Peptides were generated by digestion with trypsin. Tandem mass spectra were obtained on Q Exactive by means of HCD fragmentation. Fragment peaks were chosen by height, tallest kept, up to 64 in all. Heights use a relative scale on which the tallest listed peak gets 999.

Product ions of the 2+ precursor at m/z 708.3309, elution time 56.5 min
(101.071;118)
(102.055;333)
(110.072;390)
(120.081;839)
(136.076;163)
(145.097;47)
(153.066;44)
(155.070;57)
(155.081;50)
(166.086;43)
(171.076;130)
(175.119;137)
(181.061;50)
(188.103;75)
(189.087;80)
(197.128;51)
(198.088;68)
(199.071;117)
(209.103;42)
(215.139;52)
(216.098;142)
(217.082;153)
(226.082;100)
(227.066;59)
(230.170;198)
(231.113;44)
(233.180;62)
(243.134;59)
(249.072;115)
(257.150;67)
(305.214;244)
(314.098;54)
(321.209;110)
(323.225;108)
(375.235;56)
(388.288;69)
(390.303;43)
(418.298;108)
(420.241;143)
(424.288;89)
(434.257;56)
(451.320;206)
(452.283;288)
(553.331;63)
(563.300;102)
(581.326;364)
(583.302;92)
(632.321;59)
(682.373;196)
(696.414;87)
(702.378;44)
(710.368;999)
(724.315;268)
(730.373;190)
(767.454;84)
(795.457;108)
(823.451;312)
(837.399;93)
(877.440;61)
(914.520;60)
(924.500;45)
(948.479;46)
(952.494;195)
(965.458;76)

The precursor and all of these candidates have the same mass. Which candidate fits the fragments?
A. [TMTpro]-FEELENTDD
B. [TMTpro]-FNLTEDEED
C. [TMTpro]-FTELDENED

(A)
Count the b and y ions that match: 6 for A, 1 for B and 4 for C.

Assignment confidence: high, 95%
Marked peaks:
mz,ion
102.055,immonium E
120.081,immonium F
249.072,y(2)
305.214,intact tag
424.288,a(1)
452.283,b(1)
553.331,a(2)
581.326,b(2)
682.373,a(3)
710.368,b(3)
795.457,a(4)
823.451,b(4)
924.500,a(5)
952.494,b(5)